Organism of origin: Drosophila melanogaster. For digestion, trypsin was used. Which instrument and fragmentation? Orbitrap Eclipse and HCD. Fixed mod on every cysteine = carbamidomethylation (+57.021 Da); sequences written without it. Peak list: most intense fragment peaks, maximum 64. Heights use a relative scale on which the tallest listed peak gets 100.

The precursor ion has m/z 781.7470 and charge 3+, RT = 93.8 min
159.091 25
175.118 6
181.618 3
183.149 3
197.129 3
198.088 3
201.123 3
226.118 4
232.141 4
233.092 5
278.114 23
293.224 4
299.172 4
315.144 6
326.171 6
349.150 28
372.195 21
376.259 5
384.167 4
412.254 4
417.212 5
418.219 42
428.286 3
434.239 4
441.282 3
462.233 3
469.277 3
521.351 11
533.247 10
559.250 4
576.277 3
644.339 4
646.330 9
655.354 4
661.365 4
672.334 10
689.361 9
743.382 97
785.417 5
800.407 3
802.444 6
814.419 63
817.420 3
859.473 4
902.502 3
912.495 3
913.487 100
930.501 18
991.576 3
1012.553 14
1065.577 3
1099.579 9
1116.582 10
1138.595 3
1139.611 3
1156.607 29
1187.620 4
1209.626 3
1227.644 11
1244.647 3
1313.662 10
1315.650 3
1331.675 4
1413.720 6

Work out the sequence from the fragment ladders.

The uncharged mass of the precursor at m/z 781.7470 (3+) is 2342.219 Da.

Series: y; read from: C-terminus; start: water plus a proton (19.018):
y1 175.118: +156.100 = R
y2 232.141: +57.023 = G
y3 418.219: +186.078 = W
y4 533.247: +115.028 = D
y5 646.330: +113.083 = L/I
y6 743.382: +97.052 = P
y7 814.419: +71.037 = A
y8 913.487: +99.068 = V
y9 1012.553: +99.066 = V
y10 1099.579: +87.026 = S
y11 1156.607: +57.028 = G
y12 1227.644: +71.037 = A
y13 1413.720: +186.076 = W
From the last y ion to the whole peptide (MH+): 929.51 = a stretch of undetermined residues

In the b series, reading runs from the N-terminus and begins at a proton (1.007):
b2 278.114: +277.107 = a gap that fits N + Y (order open)
b3 349.150: +71.036 = A
b4 462.233: +113.083 = L/I
b(n) 576.277: +114.044 = tentatively N, or G + G
b(n) 689.361: +113.084 = L/I
b(n) 802.444: +113.083 = L/I
b(n) 859.473: +57.029 = G
b(n) 930.501: +71.028 = A
b(n) 1116.582: +186.081 = W
b(n) 1187.620: +71.038 = A
b(n) 1244.647: +57.027 = G
b(n) 1331.675: +87.028 = S

That gives [277.107 Da]AL[114.044 Da]LLGAWAGSVVAPLDWGR; these steps do not settle the rest. Read L as L or I.

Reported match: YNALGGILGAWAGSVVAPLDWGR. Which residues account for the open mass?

Gap 277.107 -> YN (277.106)
Gap 114.044 -> GG (114.043)
Its calculated mass is 2342.217 Da, and the precursor gives 2342.219.

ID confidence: 99%
Peak assignments: 175.118 (y1), 232.141 (y2), 418.219 (y3), 533.247 (y4), 646.330 (y5), 743.382 (y6), 372.195 (y6++), 814.419 (y7), 913.487 (y8), 1012.553 (y9), 1099.579 (y10), 1156.607 (y11), 1227.644 (y12), 1413.720 (y13), 278.114 (b2), 349.150 (b3), 462.233 (b4), 576.277 (b6), 689.361 (b7), 802.444 (b8), 859.473 (b9), 930.501 (b10), 1116.582 (b11), 1187.620 (b12), 1244.647 (b13), 1331.675 (b14), 1138.595 (y11-H2O), 1209.626 (y12-H2O), 559.250 (b6-NH3), 672.334 (b7-NH3), 785.417 (b8-NH3), 912.495 (b10-H2O), 1313.662 (b14-H2O), 434.239 (a4), 661.365 (a7), 902.502 (a10), 299.172 (int NAL), 315.144 (int GAW), 326.171 (int PLD), 159.091 (imm W)